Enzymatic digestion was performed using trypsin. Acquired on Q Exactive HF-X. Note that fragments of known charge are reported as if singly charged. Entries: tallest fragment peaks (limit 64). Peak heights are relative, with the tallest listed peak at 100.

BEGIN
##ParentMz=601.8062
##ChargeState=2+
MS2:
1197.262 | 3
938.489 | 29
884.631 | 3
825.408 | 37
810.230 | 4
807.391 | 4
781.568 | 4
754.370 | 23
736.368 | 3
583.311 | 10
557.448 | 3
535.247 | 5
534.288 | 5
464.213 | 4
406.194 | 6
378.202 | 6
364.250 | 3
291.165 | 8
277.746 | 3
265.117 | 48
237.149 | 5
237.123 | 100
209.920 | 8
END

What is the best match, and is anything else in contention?
TYLAGYKDGSK (prob. 0.99)

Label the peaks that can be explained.
291.165 y3, 406.194 y4, 534.288 y5, 754.370 y7, 825.408 y8, 938.489 y9, 265.117 b2, 378.202 b3, 807.391 y8-H2O, 237.123 a2, 464.213 GYKD internal

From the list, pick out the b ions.
b2 and b3.

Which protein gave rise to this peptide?
Cytochrome c6 (petJ, O30881, Picosynechococcus sp.), residues 62 to 72.

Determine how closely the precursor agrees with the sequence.
The theoretical m/z is 601.8062, which gives an error of 0.0 ppm.